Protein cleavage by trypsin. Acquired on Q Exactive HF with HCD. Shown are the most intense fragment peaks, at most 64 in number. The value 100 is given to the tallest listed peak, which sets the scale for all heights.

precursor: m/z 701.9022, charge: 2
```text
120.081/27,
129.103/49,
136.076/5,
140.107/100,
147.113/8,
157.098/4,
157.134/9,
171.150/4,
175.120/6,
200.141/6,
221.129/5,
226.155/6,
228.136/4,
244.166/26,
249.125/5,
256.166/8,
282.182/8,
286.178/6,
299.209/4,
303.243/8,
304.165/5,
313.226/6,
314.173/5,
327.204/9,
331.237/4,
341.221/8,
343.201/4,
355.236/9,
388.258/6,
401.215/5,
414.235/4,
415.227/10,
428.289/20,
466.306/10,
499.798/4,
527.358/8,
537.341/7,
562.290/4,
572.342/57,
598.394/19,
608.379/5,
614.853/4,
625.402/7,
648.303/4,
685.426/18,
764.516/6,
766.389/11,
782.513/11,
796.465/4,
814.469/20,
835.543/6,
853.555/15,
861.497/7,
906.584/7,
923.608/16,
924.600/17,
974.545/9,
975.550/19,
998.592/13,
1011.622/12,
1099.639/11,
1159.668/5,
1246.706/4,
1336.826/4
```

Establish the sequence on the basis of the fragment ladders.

The precursor sits at m/z 701.9022 with charge 2+, so the neutral mass is 1401.790 Da.

y fragments, read from the C-terminus, starting with one water and one proton (19.018):
y1 147.113: +128.095 = K
y? 331.237: +184.124 = tentatively A + L/I, order unknown
y? 388.258: +57.021 = G
y? 572.342: +184.084 = tentatively P + S, order unknown
y? 685.426: +113.084 = L/I
y? 814.469: +129.043 = E
y? 998.592: +184.123 = tentatively A + L/I, order unknown
y? 1099.639: +101.047 = T
y? 1246.706: +147.067 = F
Intact peptide (MH+) less the final y ion: 156.09 = tentatively R, or G + V, order unknown

b ions, from the N-terminus, starting at a proton (1.007):
b? 157.098: +156.091 = tentatively R, or G + V, order unknown
b? 304.165: +147.067 = F

Reading, N- to C-terminus: <gap 156.091>FT<gap 184.123>EL<gap 184.084>G<gap 184.124>K (unresolved stretches are given as masses). Mass does not tell L from I, so L stands for either.

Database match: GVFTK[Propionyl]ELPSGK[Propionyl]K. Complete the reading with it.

The gap of 156.091 is GV, calculated 156.090.
The gap of 184.123 is K[Propionyl], calculated 184.121.
The gap of 184.084 is PS, calculated 184.085.
The gap of 184.124 is K[Propionyl], calculated 184.121.
Its calculated mass is 1401.787 Da, and the precursor gives 1401.790.

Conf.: 90%
Matched peaks: 147.11 is y1 | 331.24 is y2 | 388.26 is y3 | 572.34 is y5 | 685.43 is y6 | 814.47 is y7 | 998.59 is y8 | 499.80 is y8++ | 1099.64 is y9 | 1246.71 is y10 | 157.10 is b2 | 304.17 is b3 | 313.23 is y2-H2O | 796.47 is y7-H2O | 614.85 is y10-H2O++ | 129.10 is a2 | 562.29 is internal-FTK[Propionyl]E | 120.08 is F immonium